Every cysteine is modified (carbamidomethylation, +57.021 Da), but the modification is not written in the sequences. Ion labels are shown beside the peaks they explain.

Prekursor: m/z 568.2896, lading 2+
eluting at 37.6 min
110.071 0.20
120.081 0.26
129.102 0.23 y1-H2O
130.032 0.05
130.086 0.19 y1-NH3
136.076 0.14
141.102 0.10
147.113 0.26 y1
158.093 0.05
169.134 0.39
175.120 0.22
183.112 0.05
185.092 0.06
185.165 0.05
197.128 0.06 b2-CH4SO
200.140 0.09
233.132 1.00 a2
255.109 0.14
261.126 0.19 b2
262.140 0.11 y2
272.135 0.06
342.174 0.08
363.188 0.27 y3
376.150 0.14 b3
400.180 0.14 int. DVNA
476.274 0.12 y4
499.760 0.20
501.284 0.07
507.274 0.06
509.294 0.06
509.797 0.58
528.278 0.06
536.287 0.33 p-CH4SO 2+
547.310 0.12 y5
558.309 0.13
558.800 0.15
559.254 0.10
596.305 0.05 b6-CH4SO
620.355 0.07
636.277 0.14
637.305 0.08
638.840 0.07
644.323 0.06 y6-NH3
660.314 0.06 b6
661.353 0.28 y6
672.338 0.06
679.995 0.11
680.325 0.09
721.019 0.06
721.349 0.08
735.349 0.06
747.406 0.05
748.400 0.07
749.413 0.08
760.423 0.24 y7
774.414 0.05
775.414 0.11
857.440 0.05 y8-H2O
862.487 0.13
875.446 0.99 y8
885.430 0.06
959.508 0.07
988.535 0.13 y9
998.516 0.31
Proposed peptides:
- M[Oxidation]IDVNALTDK (0.90)
Mods: oxidation on M1 | Theoretical neutral mass: 1134.5591 Da | Precursor mass error: +4.9 ppm | Explained intensity: 50% | Backbone bonds with an ion: 9 of 9 | Source protein: Xaa-Pro aminopeptidase 1 (Xpnpep1, Q6P1B1) | Location: 571-580 | Organism: Mus musculus | Neutral mass: 1134.565 Da | Order taken from the database: none

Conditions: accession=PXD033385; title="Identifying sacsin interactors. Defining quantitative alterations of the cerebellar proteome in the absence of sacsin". The study covers Homo sapiens and Mus musculus. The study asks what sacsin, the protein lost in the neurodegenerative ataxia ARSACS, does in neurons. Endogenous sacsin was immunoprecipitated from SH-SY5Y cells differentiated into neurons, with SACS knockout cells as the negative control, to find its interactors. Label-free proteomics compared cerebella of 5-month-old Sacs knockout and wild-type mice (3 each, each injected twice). The enzyme used for digestion was trypsin. Fragmentation was carried out by HCD.